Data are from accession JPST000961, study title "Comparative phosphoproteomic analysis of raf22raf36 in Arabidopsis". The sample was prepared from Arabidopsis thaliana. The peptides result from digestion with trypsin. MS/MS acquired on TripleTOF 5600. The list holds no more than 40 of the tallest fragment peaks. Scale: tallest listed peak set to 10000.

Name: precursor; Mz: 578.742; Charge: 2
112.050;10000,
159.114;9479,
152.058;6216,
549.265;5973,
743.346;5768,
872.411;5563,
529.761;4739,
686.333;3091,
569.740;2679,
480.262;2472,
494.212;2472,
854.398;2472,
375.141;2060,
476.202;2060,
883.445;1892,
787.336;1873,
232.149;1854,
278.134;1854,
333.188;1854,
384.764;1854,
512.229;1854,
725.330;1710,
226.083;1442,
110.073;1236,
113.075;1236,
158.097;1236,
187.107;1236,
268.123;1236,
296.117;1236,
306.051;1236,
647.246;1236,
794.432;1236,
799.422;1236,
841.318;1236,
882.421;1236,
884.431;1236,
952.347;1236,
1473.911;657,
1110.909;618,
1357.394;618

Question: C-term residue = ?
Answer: R (arginine).

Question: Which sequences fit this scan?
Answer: SVEGHS(+79.97)FTGR (98%)

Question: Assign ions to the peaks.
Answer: y(3) (333.19), y(4) (480.26), y(5) (647.25), y(7) (841.32), b(2) (187.11), y(6)-H3PO4 (686.33), y(7)-H3PO4 (743.35), y(8)-H3PO4 (872.41), a(2) (159.11), prec-H3PO4²⁺ (529.76), prec-H2O²⁺ (569.74), imm(H) (110.07)

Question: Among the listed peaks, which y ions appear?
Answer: y3, y4, y5 and y7.

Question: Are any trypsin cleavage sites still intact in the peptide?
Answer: Missed cleavages: none.

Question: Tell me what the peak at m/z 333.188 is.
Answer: Ion: y(3). m/z: 333.188. Corresponds to the last 3 residues (TGR), charge 1+.